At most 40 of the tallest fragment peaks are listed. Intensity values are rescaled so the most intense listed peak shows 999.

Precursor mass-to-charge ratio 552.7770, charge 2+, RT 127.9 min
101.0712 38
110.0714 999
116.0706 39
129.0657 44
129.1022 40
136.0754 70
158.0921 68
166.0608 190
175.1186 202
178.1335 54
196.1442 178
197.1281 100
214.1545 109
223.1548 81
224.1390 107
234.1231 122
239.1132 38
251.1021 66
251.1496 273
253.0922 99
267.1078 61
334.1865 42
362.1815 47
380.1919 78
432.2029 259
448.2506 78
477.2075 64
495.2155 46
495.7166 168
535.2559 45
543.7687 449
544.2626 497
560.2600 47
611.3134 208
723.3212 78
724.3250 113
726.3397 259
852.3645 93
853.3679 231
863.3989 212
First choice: QLHDYSSVR
Est. probability: 99%
Molecular formula: C47H73N15O16
Bond coverage: 5 of 8
Fragment annotation: y1 +R 175.1186; y4 +SSV 448.2506; y5 +Y 611.3134; y6 +D 726.3397; y7 +H 863.3989; y7 2+ 432.2029; y1-NH3 158.0921; b2-H2O 224.1390; b3-NH3 362.1815; b4-NH3 477.2075; a1 101.0712; a2 214.1545; prec-H2O 2+ 543.7687; prec-NH3 2+ 544.2626; YS internal 251.1021; HD internal 253.0922; imm(H) 110.0714; imm(Y) 136.0754
Probably mixed in: IHEYGPAC(+57.02)R, charge 2, m/z 551.76; its peaks: b2 251.1496; b3 380.1919; y5 560.2600; y6 723.3212; y7 852.3645

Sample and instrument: Species of origin: Brugia malayi. Proteins were digested with trypsin. The data come from Q Exactive.